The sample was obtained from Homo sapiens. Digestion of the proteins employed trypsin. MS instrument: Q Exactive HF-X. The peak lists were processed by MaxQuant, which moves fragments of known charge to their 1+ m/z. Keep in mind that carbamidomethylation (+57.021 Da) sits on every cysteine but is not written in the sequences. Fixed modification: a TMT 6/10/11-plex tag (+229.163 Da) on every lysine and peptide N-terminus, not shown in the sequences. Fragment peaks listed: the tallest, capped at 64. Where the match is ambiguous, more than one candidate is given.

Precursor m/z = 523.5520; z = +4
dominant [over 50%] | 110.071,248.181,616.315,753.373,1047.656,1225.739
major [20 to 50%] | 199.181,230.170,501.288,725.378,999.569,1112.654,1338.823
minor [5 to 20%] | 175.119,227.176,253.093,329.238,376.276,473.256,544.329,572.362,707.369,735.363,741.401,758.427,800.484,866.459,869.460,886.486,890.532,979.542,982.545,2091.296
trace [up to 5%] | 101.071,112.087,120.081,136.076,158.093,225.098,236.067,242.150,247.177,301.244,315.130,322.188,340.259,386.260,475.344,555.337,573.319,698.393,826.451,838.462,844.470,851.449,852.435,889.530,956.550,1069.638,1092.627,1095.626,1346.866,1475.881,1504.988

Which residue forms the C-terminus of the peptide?
R = arginine.

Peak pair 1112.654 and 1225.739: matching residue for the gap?
Gap of 113.085 observed, consistent with residue mass 113.084 for leucine or isoleucine (L/I).

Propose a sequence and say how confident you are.
  VGDDHLLLLQGEQLRR	secure

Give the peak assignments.
101.07 Q immonium, 110.07 H immonium, 112.09 R-NH3 immonium, 158.09 y1-NH3, 175.12 y1, 199.18 internal LL-CO, 225.10 internal DH-CO, 227.18 internal LL, 230.17 intact tag, 242.15 internal LQ, 253.09 internal DH, 301.24 a1, 315.13 internal QGE, 329.24 b1, 340.26 internal LLL, 386.26 b2, 501.29 b3, 555.34 y4-NH3, 572.36 y4, 616.32 b4, 725.38 a5, 735.36 b5-H2O, 741.40 y6-NH3, 753.37 b5, 758.43 y6, 838.46 a6, 844.47 y14-H2O++, 866.46 b6, 869.46 y7-NH3, 886.49 y7, 979.54 b7, 982.55 y8-NH3, 999.57 y8, 1092.63 b8, 1095.63 y9-NH3, 1112.65 y9, 1225.74 y10, 1338.82 y11, 1475.88 y12

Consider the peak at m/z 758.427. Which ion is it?
m/z 758.427 is due to y6, that is, the last 6 residues (GEQLRR), charge 1+.

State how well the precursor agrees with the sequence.
Theoretical m/z 523.5523; mass error -0.5 ppm.